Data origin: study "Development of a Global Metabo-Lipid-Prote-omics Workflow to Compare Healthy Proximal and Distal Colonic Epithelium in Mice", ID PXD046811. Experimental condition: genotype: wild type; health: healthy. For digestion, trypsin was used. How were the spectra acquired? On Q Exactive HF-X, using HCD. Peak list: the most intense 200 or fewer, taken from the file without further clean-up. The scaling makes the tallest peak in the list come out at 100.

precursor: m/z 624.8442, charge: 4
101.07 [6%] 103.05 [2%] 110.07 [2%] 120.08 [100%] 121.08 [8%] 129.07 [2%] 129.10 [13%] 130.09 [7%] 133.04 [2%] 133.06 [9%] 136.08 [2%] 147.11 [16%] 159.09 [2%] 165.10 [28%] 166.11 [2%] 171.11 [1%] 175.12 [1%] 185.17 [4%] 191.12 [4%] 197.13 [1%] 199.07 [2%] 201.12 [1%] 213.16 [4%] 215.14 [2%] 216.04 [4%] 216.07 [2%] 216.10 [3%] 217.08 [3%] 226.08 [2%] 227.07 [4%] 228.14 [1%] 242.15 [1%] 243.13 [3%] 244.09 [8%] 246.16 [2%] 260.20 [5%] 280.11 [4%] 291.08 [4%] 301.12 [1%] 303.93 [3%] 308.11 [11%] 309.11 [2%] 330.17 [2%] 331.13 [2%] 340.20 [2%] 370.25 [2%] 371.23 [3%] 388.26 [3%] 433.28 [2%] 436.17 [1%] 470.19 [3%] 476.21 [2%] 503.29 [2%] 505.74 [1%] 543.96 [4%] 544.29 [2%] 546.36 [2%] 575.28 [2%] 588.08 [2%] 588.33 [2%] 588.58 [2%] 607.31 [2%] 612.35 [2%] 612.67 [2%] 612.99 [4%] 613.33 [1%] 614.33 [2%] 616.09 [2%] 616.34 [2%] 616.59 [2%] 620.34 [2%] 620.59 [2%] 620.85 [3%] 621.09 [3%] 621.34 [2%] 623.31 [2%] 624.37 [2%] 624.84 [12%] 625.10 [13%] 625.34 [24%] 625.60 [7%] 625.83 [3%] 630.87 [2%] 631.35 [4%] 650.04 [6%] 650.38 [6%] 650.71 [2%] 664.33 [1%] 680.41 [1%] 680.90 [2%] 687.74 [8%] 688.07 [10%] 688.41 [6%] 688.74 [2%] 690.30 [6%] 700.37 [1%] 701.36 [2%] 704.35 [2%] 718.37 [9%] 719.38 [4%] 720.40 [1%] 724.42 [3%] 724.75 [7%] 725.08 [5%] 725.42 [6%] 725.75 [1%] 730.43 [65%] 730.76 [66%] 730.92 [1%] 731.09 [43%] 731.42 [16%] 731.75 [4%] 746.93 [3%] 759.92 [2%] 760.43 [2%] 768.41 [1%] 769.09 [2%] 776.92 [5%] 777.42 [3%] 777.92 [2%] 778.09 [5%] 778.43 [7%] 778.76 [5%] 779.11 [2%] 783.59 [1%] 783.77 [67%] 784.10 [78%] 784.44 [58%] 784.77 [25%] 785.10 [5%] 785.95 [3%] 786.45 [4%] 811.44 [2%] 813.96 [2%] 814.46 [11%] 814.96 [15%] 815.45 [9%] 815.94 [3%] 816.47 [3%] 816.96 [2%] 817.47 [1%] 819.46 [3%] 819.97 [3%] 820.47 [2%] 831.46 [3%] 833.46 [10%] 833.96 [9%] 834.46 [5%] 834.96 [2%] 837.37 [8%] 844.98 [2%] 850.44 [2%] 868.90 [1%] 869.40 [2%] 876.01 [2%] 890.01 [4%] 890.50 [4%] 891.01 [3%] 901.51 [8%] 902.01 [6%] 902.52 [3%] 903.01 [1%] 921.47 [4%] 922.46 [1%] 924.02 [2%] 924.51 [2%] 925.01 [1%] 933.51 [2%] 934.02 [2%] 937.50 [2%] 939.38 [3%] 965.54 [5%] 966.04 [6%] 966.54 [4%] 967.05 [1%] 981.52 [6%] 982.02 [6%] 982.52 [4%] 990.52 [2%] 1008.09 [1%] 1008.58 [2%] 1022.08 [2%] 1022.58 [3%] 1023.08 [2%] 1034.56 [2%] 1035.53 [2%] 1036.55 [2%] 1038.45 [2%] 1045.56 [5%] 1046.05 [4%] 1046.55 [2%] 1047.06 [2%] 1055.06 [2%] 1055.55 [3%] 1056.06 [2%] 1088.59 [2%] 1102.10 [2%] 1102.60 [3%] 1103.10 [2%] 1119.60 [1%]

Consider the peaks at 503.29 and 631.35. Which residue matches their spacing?
Gap of 128.06 observed, consistent with residue mass 128.06 for glutamine (Q).

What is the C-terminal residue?
Lysine (K)

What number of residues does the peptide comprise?
Peptide length = 20 residues.

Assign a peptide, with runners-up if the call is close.
FC[Carbamidomethyl]QLLWRPRPPTLLSQDQIK
Conf.: 99%

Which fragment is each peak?
y(1) +K at 147.11; y(2) +I at 260.20; y(3) +Q at 388.26; y(4) +D at 503.29; y(5) +Q at 631.35; y(6) +S at 718.37; y(7) +L at 831.46; y(13)++ at 746.93; y(15)+++ +WR at 612.35; y(16)+++ +L at 650.04; y(17)+++ +L at 687.74; y(18)+++ +Q at 730.43; y(19)+++ +C[Carbamidomethyl] at 783.77; y(19)++++ at 588.08; b(2) +FC[Carbamidomethyl] at 308.11; b(3) +Q at 436.17; b(12)++ at 776.92; b(13)++ +L at 833.46; b(14)++ +L at 890.01; b(15)++ +S at 933.51; b(17)++ +QD at 1055.06; y(1)-H2O at 129.10; y(1)-NH3 at 130.09; y(3)-H2O at 370.25; y(3)-NH3 at 371.23; y(6)-H2O at 700.37; y(14)-NH3++ at 816.47; y(17)-H2O++ at 1022.08; b(12)-NH3++ at 768.41; a(2) at 280.11; precursor-NH3++++ at 620.59; precursor++++ at 624.84; int TL-H2O at 197.13; int LS at 201.12; int TL at 215.14; int SQ at 216.10; int QL at 242.15; int QD at 244.09; int SQD at 331.13; immonium Q at 101.07; immonium F at 120.08; immonium C(cam) at 133.04; immonium W at 159.09; immonium F isotope at 121.08; b(2) isotope at 309.11; y(19)++++ isotope at 588.33; y(19)++++ 2nd isotope at 588.58; y(15)+++ isotope at 612.67; precursor-NH3++++ isotope at 620.85; precursor-NH3++++ 2nd isotope at 621.09; precursor-NH3++++ 3rd isotope at 621.34; precursor++++ isotope at 625.10; y(16)+++ isotope at 650.38; y(16)+++ 2nd isotope at 650.71; y(17)+++ isotope at 688.07; y(17)+++ 2nd isotope at 688.41; y(17)+++ 3rd isotope at 688.74; y(6) isotope at 719.38; y(18)+++ isotope at 730.76; y(18)+++ 2nd isotope at 731.09; y(18)+++ 3rd isotope at 731.42; b(12)++ isotope at 777.42; b(12)++ 2nd isotope at 777.92; y(19)+++ isotope at 784.10; y(19)+++ 2nd isotope at 784.44; y(19)+++ 3rd isotope at 784.77; b(13)++ isotope at 833.96; b(13)++ 2nd isotope at 834.46; b(13)++ 3rd isotope at 834.96; b(15)++ isotope at 934.02; y(17)-H2O++ isotope at 1022.58; y(17)-H2O++ 2nd isotope at 1023.08; b(17)++ isotope at 1055.55
Likely also present: TDIANLAEEFK (2+, m/z 625.82): b(2) at 217.08; b(3) at 330.17; y(5) at 623.31; y(7) at 850.44; y(8) at 921.47; y(9) at 1034.56